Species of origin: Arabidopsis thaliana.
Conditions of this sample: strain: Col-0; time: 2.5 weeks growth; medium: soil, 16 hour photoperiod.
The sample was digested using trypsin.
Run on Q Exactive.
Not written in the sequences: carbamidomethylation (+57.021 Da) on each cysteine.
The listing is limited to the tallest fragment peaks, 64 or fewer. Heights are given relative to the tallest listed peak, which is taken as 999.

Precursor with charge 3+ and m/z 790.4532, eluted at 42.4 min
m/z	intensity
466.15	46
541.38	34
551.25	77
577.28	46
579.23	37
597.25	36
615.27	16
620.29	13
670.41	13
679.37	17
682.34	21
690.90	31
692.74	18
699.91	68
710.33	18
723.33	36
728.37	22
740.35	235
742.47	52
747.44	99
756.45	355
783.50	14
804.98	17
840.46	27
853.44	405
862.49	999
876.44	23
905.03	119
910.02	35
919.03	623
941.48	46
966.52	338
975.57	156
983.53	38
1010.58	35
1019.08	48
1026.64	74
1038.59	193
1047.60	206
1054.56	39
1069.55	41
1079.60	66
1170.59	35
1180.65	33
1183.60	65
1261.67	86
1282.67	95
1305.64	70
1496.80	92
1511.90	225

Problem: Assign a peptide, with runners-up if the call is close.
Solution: KVTLVELSRPSTSLPDILSGIGS
Match confidence: 99%

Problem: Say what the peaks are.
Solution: b16^2 862.49, b17^2 919.03, b14^2 756.45, b14 1511.90, b20^2 1047.60, b20-H2O^2 1038.59, b18^2 975.57, b14-H2O^2 747.44, b9 1026.64, b13^2 699.91, b19^2 1019.08, b19-NH3^2 1010.58, b17-H2O^2 910.02, b5 541.38, b13-H2O^2 690.90, y9-H2O 840.46, b15^2 804.98, b7 783.50, b6 670.41

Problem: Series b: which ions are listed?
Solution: b5, b6, b7, b9, b13, b14, b15, b16, b17, b18, b19 and b20.

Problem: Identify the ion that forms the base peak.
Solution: The identity of the m/z 862.49 peak is b16^2: the first 16 residues (KVTLVELSRPSTSLPD), charge 2+.

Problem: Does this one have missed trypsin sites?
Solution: Missed sites: 1, after K1.